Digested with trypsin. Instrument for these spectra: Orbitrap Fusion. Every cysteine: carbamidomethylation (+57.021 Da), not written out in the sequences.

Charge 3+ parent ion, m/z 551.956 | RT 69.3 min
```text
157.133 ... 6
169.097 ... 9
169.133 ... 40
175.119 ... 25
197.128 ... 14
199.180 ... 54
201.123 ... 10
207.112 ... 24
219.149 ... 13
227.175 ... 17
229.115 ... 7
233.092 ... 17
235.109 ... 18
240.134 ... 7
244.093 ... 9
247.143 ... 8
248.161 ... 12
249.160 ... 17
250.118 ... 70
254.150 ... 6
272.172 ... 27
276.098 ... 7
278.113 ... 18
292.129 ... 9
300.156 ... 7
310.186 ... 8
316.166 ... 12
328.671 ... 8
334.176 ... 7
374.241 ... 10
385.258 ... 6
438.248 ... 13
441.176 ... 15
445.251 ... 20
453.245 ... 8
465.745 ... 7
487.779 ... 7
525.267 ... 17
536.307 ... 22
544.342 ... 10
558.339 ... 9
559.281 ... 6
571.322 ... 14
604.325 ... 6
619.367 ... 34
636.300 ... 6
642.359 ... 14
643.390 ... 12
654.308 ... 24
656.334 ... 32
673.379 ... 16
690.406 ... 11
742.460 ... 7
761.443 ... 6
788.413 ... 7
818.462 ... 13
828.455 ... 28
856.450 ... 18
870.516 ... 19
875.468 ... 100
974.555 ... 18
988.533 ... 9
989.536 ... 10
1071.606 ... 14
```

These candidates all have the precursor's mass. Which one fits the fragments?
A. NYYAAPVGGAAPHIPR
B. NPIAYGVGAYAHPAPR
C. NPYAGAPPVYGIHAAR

Final answer: A, NYYAAPVGGAAPHIPR. Ion types: b and y; matched: 15 for A, 4 for B and 1 for C.

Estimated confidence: almost certain, 99%
Fragment assignments:
y1: 175.12
y2: 272.17
y3: 385.26
y5: 619.37
y5 2+: 310.19
y6: 690.41
y7: 761.44
y8: 818.46
y9 2+: 438.25
y10: 974.56
y10 2+: 487.78
y11: 1071.61
y11 2+: 536.31
b2: 278.11
b3: 441.18
y6-NH3: 673.38
a2: 250.12
internal-AP: 169.10
internal-PV-CO: 169.13
internal-PV: 197.13
internal-YA-CO: 207.11
internal-YA: 235.11
internal-AAP: 240.13
internal-PVG: 254.15
internal-PVGGAA: 453.25
Further peaks fit a co-eluting peptide: ILSDEGINIK, charge 2, m/z 551.31; its peaks: b2 227.18, y3 374.24, y5 544.34, y7 788.41, y9 988.53